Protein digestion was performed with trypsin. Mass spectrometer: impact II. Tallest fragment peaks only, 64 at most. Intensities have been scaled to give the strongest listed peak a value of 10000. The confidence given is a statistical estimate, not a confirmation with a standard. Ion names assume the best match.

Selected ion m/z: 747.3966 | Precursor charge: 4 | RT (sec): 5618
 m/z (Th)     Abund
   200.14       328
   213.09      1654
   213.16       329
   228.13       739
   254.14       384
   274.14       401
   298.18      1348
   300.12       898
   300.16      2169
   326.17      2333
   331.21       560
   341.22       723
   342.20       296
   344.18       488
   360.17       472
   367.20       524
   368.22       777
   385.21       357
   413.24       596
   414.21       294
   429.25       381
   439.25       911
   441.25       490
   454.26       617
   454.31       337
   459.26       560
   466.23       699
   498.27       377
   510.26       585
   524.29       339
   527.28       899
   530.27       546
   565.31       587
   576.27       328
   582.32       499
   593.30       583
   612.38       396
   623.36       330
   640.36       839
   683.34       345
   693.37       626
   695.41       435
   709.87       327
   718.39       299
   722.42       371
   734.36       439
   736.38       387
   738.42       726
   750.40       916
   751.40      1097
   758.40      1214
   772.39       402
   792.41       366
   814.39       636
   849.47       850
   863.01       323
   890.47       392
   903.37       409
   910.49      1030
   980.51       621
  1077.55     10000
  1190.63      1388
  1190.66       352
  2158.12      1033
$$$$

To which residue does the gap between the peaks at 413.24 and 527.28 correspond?
A residue mass of 114.04, that of asparagine (N), matches the observed gap of 114.04.

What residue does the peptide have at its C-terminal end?
Arginine, written R.

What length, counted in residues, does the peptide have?
Residue count: 28.

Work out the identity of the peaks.
331.21 -> y3 +GVR, 459.26 -> y4 +Q, 693.37 -> y6 +PH, 750.40 -> y7 +G, 849.47 -> y8 +V, 980.51 -> y9 +M, 1077.55 -> y10 +P, 1190.66 -> y11 +L, 709.87 -> y13^2 +DI, 758.40 -> y14^2 +P, 300.16 -> b3 +ADI, 413.24 -> b4 +I, 527.28 -> b5 +N, 640.36 -> b6 +I, 910.49 -> b9 +VNG, 441.25 -> y4-18, 510.26 -> b5-17, 722.42 -> b7-17, 200.14 -> int(IN-28), 213.09 -> int(PD), 213.16 -> int(IV), 228.13 -> int(IN), 326.17 -> int(PDI), 341.22 -> int(IIN), 342.20 -> int(DII), 439.25 -> int(PDIL)

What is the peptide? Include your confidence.
1. ADIINIVNGPITYSPDILPMVGPHQGVR, probability 0.99

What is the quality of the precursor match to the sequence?
The computed m/z is 747.4009; the error is therefore -5.8 ppm.

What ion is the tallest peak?
At m/z 1077.55 the ion is y10, which denotes the last 10 residues (PMVGPHQGVR), charge 1+.